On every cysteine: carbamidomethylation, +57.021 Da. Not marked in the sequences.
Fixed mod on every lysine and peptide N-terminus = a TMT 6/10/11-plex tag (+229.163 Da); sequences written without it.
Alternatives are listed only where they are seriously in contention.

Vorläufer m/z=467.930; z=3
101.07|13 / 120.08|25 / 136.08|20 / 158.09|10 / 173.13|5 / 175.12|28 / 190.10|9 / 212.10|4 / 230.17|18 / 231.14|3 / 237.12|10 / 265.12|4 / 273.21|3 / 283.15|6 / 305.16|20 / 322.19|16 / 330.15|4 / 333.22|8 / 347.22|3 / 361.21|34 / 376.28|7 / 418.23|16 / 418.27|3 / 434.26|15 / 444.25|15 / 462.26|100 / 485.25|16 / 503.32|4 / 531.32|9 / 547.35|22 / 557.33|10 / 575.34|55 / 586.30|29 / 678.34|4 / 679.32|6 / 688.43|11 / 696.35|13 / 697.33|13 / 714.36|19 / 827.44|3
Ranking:
  MTILQTYFR (99%)
Mods: only the fixed ones | Theoretical neutral mass: 1400.7689 Da | Matched intensity: 86% | Cleavages seen: 8 of 8 | Protein: V-type proton ATPase subunit G 1 (ATP6V1G1, O75348) | Protein positions: 81-89 | Species: Homo sapiens
Fragment assignments: 175.12 (y1) | 322.19 (y2) | 485.25 (y3) | 586.30 (y4) | 714.36 (y5) | 827.44 (y6) | 361.21 (b1) | 462.26 (b2) | 575.34 (b3) | 688.43 (b4) | 158.09 (y1-NH3) | 305.16 (y2-NH3) | 696.35 (y5-H2O) | 697.33 (y5-NH3) | 444.25 (b2-H2O) | 557.33 (b3-H2O) | 333.22 (a1) | 434.26 (a2) | 547.35 (a3) | 237.12 (int(TY-CO)) | 265.12 (int(TY)) | 101.07 (imm Q) | 120.08 (imm F) | 136.08 (imm Y) | 230.17 (tag ion)

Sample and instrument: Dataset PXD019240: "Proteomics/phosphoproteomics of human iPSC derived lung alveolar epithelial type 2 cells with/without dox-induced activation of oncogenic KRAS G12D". The sample originates from Homo sapiens. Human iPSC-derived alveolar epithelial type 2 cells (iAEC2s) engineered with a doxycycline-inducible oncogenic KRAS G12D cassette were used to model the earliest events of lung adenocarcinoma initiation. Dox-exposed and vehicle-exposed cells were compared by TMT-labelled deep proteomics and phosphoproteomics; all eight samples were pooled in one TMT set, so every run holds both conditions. Sample conditions: strain: iPSC line with NKX2-1 GFP and SFTPC tdTomato reporters; material: iPSC-derived alveolar epithelial type 2 cells; genotype: doxycycline-inducible KRAS G12D in AAVS1; extract: whole proteome; tmt mix: doxycycline vs vehicle. Digestion protease: trypsin. The mass spectrometer was Q Exactive HF-X. Multiply charged fragments may be listed at their singly charged m/z, since the data were charge-deconvoluted.